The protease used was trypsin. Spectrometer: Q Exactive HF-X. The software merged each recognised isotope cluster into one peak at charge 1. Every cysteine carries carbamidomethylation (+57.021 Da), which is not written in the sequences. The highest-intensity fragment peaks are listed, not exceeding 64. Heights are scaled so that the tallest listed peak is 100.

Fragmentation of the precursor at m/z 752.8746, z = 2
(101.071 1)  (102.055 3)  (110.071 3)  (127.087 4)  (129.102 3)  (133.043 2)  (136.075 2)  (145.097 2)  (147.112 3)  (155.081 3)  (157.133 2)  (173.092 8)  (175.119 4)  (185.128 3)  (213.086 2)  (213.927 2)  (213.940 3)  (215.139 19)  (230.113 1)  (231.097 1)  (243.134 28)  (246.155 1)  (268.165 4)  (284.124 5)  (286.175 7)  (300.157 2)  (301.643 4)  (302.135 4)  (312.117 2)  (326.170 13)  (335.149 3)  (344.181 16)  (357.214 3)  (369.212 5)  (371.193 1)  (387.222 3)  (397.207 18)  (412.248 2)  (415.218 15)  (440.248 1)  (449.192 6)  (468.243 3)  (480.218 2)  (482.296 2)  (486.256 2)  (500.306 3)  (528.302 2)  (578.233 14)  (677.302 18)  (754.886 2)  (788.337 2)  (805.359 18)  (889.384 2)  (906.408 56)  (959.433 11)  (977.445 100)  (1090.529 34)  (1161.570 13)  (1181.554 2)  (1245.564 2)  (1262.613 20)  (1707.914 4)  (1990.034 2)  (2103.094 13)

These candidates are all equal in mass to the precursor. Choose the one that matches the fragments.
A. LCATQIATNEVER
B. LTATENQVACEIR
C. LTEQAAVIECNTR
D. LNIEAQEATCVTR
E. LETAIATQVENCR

Option E. Matched b and y ions by option: 1 for A, 4 for B, 4 for C, 1 for D and 15 for E.

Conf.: 99%
Fragment ions: 101.07 is imm(Q) | 102.06 is imm(E) | 133.04 is imm(C(cam)) | 145.10 is internal-TA-CO | 155.08 is internal-TA-H2O | 157.13 is internal-AI-CO | 173.09 is internal-TA | 175.12 is y1 | 185.13 is internal-AI | 213.09 is internal-ET-H2O | 215.14 is a2 | 230.11 is internal-TQ | 231.10 is internal-ET | 243.13 is b2 | 268.17 is internal-TAI-H2O | 284.12 is internal-ETA-H2O | 286.18 is internal-TAI | 302.14 is internal-ETA | 326.17 is b3-H2O | 335.15 is y2 | 344.18 is b3 | 357.21 is internal-TAIA | 387.22 is a4 | 397.21 is b4-H2O | 415.22 is b4 | 449.19 is y3 | 480.22 is y8-H2O^2 | 500.31 is a5 | 528.30 is b5 | 578.23 is y4 | 677.30 is y5 | 788.34 is y6-NH3 | 805.36 is y6 | 889.38 is y7-NH3 | 906.41 is y7 | 959.43 is y8-H2O | 977.45 is y8 | 1090.53 is y9 | 1161.57 is y10 | 1262.61 is y11